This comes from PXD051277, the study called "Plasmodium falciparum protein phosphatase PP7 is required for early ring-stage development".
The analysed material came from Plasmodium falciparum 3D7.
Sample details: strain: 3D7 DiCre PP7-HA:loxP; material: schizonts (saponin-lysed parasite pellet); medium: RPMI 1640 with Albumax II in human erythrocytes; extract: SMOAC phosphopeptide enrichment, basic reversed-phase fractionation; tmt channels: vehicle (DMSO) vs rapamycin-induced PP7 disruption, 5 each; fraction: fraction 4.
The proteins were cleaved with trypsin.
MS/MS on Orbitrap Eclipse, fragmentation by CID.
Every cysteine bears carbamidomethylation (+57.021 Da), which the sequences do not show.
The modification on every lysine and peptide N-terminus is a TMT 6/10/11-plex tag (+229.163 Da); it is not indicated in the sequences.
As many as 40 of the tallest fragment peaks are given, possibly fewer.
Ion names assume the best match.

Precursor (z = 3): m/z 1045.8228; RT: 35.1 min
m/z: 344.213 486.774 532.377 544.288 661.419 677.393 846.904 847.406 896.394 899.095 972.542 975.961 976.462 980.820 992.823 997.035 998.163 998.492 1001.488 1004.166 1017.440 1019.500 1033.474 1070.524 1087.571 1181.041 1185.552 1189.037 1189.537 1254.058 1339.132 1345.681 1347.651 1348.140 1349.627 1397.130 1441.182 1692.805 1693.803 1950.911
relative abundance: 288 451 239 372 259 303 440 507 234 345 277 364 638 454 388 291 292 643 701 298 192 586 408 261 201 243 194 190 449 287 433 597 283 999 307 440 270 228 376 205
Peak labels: 532.377 y2 +RK, 661.419 y3 +E, 1070.524 y6 +NNT[Phospho], 1185.552 y7 +D, 344.213 b1 +N, 677.393 b4 +PHV, 1345.681 b10, 1950.911 b15, 975.961 b15++, 1033.474 b16++ +D, 972.542 y6-H3PO4, 486.774 y6-H3PO4++, 1087.571 y7-H3PO4, 544.288 y7-H3PO4++, 1692.805 y12-H3PO4, 846.904 y12-H3PO4++, 1181.041 y18-H3PO4++, 1189.037 b19-H3PO4++, 847.406 y12-H3PO4++ isotope, 976.462 b15++ isotope, 1189.537 b19-H3PO4++ isotope, 1693.803 y12-H3PO4 isotope
Possible identities:
* NPHVNTNTTHPTEYDDNNT[Phospho]ERK - 0.90
Modified residues: phosphorylation on T19; Elemental formula: C122[13C]8H202N37[15N]2O49P; Theoretical neutral mass: 3134.4460 Da; Precursor mass error: +0.2 ppm; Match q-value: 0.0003; Source protein: Chloroquine resistance marker protein (PF3D7_1343800, C0H5G6); Residues: 3934-3955; Protein's organism: Plasmodium falciparum; Precursor neutral mass: 3134.447 Da